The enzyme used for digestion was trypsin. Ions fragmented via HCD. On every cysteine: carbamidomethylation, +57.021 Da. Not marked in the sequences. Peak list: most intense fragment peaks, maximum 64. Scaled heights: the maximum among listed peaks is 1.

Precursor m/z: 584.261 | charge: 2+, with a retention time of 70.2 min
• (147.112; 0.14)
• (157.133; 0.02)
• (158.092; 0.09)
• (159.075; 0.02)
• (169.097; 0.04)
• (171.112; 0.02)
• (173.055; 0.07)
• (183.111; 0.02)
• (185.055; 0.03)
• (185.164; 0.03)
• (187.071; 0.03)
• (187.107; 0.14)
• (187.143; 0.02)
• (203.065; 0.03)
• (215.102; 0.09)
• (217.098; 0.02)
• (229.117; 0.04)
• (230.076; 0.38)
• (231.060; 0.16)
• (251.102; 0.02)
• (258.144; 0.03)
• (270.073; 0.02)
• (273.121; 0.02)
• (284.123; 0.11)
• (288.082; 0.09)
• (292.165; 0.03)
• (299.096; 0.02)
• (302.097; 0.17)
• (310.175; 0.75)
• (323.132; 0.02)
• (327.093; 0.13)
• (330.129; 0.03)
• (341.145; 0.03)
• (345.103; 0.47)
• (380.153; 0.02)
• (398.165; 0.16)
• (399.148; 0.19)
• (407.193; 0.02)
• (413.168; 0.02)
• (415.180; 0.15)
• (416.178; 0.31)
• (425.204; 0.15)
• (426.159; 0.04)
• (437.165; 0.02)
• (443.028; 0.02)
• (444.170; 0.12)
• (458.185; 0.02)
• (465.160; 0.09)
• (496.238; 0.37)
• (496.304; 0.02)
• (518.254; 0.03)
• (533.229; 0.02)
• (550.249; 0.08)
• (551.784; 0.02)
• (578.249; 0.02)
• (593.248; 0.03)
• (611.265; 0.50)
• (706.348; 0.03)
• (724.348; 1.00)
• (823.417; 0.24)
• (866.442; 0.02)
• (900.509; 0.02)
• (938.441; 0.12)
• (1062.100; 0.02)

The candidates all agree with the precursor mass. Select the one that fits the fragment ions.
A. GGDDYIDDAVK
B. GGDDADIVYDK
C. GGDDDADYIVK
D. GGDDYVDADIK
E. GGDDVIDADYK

Answer: E (GGDDVIDADYK).

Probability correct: 0.99
Peak labels: y1 +K = 147.112 | y2 +Y = 310.175 | y3 +D = 425.204 | y4 +A = 496.238 | y5 +D = 611.265 | y6 +I = 724.348 | y7 +V = 823.417 | y8 +D = 938.441 | b3 +GGD = 230.076 | b4 +D = 345.103 | b5 +V = 444.170 | y2-H2O = 292.165 | y3-H2O = 407.193 | y5-H2O = 593.248 | b4-H2O = 327.093 | b5-H2O = 426.159 | a5 = 416.178 | internal DA-CO = 159.075 | internal GD = 173.055 | internal DA = 187.071 | internal DV-CO = 187.107 | internal DD-CO = 203.065 | internal DV = 215.102 | internal ID = 229.117 | internal DD = 231.060 | internal GDD = 288.082 | internal DAD = 302.097 | internal DDV = 330.129 | internal IDAD = 415.180 | internal DADY = 465.160